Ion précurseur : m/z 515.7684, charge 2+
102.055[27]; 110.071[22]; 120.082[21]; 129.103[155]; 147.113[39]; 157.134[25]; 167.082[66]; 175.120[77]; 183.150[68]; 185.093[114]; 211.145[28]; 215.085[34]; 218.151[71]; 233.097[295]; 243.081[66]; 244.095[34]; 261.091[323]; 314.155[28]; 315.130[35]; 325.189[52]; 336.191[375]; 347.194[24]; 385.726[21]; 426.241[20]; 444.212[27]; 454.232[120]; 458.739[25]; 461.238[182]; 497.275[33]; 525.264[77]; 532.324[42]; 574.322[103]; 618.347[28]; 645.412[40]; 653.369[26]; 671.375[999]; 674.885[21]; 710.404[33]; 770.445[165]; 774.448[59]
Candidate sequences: {"EMVPINEAK": 0.99}
Monoisotopic mass: 1029.5165 Da; Mass error: +5.6 ppm; Share of listed intensity explained: 81%; Backbone bonds with an ion: 7 of 8; Source protein: TiaS-like TCKD domain-containing protein (MMP1593, Q6LWW1); Observed mass: 1029.522 Da; Order not fixed by the main ion series: E1-M2
Peak assignments:
102.055[27] <a1>; 110.071[22] <none>; 120.082[21] <none>; 129.103[155] <y1-H2O>; 147.113[39] <y1>; 157.134[25] <none>; 167.082[66] <none>; 175.120[77] <none>; 183.150[68] <int(PI-CO)>; 185.093[114] <none>; 211.145[28] <int(PI)>; 215.085[34] <none>; 218.151[71] <y2>; 233.097[295] <a2>; 243.081[66] <b2-H2O>; 244.095[34] <int(NE)>; 261.091[323] <b2>; 314.155[28] <none>; 315.130[35] <int(NEA)>; 325.189[52] <int(PIN)>; 336.191[375] <y6++>; 347.194[24] <y3>; 385.726[21] <y7++>; 426.241[20] <none>; 444.212[27] <y4-NH3>; 454.232[120] <int(PINE)>; 458.739[25] <none>; 461.238[182] <y4>; 497.275[33] <none>; 525.264[77] <none>; 532.324[42] <none>; 574.322[103] <y5>; 618.347[28] <none>; 645.412[40] <none>; 653.369[26] <y6-H2O>; 671.375[999] <y6>; 674.885[21] <none>; 710.404[33] <none>; 770.445[165] <y7>; 774.448[59] <none>

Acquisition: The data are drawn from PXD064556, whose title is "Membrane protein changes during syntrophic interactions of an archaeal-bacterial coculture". Species in the dataset: Nitratidesulfovibrio vulgaris str. Hildenborough and Methanococcus maripaludis S2. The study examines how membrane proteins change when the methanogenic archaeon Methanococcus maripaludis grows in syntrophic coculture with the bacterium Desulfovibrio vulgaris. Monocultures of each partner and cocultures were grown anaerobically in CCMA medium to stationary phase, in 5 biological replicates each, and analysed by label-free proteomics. The enzyme used for digestion was trypsin. MS/MS on Orbitrap Exploris 480, fragmentation by HCD.